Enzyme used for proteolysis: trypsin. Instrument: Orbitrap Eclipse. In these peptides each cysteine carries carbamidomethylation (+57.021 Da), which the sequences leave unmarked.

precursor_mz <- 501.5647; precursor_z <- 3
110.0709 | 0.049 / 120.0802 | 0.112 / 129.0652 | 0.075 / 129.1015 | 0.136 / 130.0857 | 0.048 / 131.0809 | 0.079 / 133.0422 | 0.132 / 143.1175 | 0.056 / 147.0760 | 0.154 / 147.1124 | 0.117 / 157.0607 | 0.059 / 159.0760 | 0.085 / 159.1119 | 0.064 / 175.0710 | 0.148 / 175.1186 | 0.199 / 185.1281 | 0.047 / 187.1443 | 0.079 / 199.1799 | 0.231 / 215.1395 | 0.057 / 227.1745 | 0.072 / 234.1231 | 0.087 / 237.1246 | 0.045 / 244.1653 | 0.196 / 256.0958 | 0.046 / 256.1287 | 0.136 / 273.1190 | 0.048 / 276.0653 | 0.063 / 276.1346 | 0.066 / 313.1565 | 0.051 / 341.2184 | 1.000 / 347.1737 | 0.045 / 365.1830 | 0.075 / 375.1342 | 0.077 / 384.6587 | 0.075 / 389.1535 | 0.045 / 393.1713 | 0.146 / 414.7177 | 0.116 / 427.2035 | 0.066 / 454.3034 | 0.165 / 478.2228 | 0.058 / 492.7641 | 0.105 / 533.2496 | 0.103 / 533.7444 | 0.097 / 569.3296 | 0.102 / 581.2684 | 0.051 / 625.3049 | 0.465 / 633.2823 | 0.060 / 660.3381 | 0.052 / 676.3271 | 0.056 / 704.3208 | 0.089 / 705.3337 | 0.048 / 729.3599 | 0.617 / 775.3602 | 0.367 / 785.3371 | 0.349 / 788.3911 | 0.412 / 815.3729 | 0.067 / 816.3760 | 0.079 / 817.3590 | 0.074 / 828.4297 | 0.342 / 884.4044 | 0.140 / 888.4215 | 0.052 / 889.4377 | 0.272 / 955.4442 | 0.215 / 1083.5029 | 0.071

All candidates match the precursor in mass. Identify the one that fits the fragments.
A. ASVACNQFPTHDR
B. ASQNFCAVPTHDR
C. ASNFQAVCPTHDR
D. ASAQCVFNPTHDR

Which one? C, ASNFQAVCPTHDR. Counting the matched b and y ions gives 5 for A, 7 for B, 12 for C and 5 for D.

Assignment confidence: 0.99
Fragment matches: y5 at 625.30 | y6 at 785.34 | y8 at 955.44 | y1 at 175.12 | y6 2+ at 393.17 | y7 at 884.40 | C(cam) immonium at 133.04 | F immonium at 120.08 | y9-H2O 2+ at 533.25 | y9-NH3 2+ at 533.74 | b2 at 159.08 | a2 at 131.08 | y6-NH3 2+ at 384.66 | y9 at 1083.50 | y3 at 427.20 | y8 2+ at 478.22 | y5 2+ at 313.16 | H immonium at 110.07 | b3 at 273.12 | b3-NH3 at 256.10 | internal FQA at 347.17
Likely also present: SSVCDIPPK, 2+, precursor 501.75. Ions: y1 at 147.11 | b2 at 175.07 | y2 at 244.17 | y3 at 341.22 | y4 at 454.30 | y5 at 569.33 | y6 at 729.36 | y7 at 828.43